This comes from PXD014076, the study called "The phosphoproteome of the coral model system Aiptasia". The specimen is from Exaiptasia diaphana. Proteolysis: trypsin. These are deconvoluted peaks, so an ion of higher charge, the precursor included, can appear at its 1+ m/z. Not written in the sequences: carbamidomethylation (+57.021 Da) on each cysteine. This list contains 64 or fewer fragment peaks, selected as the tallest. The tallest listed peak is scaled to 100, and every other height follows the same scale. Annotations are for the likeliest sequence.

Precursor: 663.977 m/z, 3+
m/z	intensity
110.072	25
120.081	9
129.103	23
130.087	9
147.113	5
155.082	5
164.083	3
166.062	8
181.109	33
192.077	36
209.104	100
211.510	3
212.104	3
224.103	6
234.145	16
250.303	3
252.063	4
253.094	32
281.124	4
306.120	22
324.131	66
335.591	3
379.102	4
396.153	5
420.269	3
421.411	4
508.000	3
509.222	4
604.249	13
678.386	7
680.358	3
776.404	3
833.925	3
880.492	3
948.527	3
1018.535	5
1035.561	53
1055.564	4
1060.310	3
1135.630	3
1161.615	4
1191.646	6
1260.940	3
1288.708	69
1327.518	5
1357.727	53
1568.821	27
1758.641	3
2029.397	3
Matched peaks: 110.07 immonium H | 120.08 immonium F | 129.10 y1-H2O | 130.09 y1-NH3 | 147.11 y1 | 155.08 internal-PG | 181.11 a2 | 209.10 b2 | 212.10 internal-PN | 234.15 y2 | 253.09 internal-HD | 306.12 b3-H2O | 324.13 b3 | 379.10 internal-PNS(+79.97) | 604.25 b6-H3PO4 | 678.39 y6 | 948.53 y8 | 1018.54 y9-NH3 | 1035.56 y9 | 1191.65 y11 | 1288.71 y12 | 1357.73 y13-H3PO4 | 1568.82 y15-H3PO4
Candidate: AHDPNS(+79.97)PGVSNRPSLFSK (99%)
Elemental formula: C82H129N26O30P; Calculated mass: 1988.9106 Da; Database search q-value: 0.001; Observed mass: 1988.909 Da; Residues the ladder does not order: A1-H2, P4-S6, G8-V9, N11-R12, P13-F16